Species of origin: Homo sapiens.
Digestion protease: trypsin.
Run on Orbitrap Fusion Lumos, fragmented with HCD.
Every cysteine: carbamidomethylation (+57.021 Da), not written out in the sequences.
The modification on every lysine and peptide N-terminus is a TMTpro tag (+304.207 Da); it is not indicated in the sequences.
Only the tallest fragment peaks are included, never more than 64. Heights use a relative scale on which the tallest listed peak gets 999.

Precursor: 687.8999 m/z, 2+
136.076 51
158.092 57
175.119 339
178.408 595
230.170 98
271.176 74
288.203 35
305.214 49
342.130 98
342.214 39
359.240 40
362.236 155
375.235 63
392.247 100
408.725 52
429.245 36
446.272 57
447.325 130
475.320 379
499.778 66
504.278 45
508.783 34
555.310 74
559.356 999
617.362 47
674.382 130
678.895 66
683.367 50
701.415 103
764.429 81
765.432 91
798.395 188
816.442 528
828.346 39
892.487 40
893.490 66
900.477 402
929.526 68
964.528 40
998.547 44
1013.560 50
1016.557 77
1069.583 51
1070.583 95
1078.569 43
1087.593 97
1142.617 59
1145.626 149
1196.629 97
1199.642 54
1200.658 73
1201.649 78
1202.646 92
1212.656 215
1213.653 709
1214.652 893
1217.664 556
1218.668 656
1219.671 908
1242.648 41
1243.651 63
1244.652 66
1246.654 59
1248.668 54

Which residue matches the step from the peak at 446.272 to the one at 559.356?
The residue matching the gap of 113.084 is leucine or isoleucine (L/I), residue mass 113.084.

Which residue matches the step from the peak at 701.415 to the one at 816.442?
Measured gap 115.027 versus residue mass 115.027: a match to aspartate (D).

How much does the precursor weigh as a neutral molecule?
1373.785 Da; that is (m/z − 1.00728) times 2.

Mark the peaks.
559.356 → y5
816.442 → b5
900.477 → y8
475.320 → b2
175.119 → y1
362.236 → b1
447.325 → a2
674.382 → y6
701.415 → b4
342.130 → int(PED)
1087.593 → b8
1016.557 → b7
271.176 → y2-NH3
929.526 → b6
678.895 → parent-H2O(2+)
446.272 → y4
158.092 → y1-NH3
1069.583 → b8-H2O
1013.560 → y9
305.214 → cleaved tag
998.547 → b7-H2O
359.240 → y3
342.214 → y3-NH3
429.245 → y4-NH3
288.203 → y2

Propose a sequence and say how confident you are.
GLPEDISALR - high, 99%